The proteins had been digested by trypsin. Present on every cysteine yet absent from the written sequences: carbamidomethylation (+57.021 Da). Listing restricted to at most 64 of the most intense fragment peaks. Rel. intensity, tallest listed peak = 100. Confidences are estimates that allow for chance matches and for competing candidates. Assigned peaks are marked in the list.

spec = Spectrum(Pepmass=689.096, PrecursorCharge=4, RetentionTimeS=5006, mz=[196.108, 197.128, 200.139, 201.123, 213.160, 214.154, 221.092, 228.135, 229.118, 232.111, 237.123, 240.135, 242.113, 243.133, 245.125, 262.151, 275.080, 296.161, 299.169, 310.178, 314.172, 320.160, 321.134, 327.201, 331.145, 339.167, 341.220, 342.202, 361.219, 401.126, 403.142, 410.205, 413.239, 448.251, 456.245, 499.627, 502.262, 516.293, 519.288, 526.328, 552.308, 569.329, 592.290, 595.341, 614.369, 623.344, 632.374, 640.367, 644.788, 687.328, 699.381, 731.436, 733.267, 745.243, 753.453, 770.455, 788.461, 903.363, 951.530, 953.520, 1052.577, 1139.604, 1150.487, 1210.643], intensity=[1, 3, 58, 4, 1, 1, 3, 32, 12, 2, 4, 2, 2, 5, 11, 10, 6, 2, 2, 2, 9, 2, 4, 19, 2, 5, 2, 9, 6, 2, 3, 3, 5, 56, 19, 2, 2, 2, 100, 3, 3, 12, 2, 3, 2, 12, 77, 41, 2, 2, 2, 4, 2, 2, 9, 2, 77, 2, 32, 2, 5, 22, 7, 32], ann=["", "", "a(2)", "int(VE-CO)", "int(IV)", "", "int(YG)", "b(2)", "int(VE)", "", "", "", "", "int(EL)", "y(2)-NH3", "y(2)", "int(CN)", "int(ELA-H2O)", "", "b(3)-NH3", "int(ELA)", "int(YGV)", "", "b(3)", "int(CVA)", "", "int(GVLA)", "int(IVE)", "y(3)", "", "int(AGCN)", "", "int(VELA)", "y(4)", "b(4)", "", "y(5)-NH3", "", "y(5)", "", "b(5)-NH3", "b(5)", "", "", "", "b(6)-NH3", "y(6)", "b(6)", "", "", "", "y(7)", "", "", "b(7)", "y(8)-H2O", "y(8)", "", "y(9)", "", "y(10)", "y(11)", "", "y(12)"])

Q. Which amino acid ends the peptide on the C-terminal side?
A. Arginine, R.

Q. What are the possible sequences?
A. NIVELAIEAGCNCVASTYGVLASVSR
Estimated probability: 0.99
Also possible: n/a

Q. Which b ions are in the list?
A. b2, b3, b4, b5, b6 and b7.

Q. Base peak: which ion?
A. Ion: y(5). m/z: 519.288. Corresponds to the last 5 residues (ASVSR), charge 1+.